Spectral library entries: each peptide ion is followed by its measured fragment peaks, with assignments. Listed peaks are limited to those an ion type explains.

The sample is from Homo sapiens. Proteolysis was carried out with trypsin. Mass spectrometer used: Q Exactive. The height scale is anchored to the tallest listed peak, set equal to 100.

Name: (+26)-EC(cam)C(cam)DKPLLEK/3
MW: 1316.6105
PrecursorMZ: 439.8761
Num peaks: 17
128.071 5 a1
129.102 100 y1-H2O
130.086 35 y1-NH3
133.043 11 immonium C(cam)
147.113 48 y1
258.145 26 y2-H2O
276.155 24 y2
288.101 24 a2
300.191 9 y5++
316.097 27 b2
324.229 5 internal-PLL
389.240 19 y3
408.652 5 b6++
453.268 9 internal-PLLE
502.324 15 y4
591.156 7 b4
599.377 33 y5
Est. probability: 0.90